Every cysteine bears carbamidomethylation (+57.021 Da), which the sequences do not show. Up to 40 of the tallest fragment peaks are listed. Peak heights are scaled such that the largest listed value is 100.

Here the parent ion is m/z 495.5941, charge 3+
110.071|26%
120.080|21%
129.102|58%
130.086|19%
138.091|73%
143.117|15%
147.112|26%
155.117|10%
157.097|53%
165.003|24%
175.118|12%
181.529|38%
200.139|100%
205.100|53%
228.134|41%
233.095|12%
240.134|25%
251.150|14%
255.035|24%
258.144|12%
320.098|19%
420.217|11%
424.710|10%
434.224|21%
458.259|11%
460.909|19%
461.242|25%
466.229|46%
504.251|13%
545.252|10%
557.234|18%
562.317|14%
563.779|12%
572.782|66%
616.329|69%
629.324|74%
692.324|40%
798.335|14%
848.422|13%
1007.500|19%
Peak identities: 147.112 -> y(1) +K; 434.224 -> y(4) +SAE; 562.317 -> y(5) +K; 1007.500 -> y(10); 504.251 -> y(10)++; 572.782 -> y(11)++ +H; 629.324 -> y(12)++ +I; 228.134 -> b(2) +NI; 129.102 -> y(1)-H2O; 130.086 -> y(1)-NH3; 258.144 -> y(2)-H2O; 563.779 -> y(11)-H2O++; 200.139 -> a(2); 110.071 -> Imm-H
Candidates, best first:
#1 NIIHGSDSVKSAEK	90%
Chemical formula: C62H105N19O23
Theoretical neutral mass: 1483.7631 Da
Precursor mass error: -1.7 ppm
Explained intensity: 42%
Observed mass: 1483.760 Da
Order not fixed by the main ion series: N1-I2, G5-V9, S11-E13

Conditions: Species sampled: Homo sapiens. Sample details: strain: K562; material: whole cells; treatment: in vivo crosslinking with DSBSO; dose: 2 mM DSBSO; extract: DBCO bead affinity enrichment of crosslinked peptides, size exclusion fractionation; fraction: SEC fraction 9. Protease for the digest: trypsin. Which instrument and fragmentation? Orbitrap Eclipse and HCD.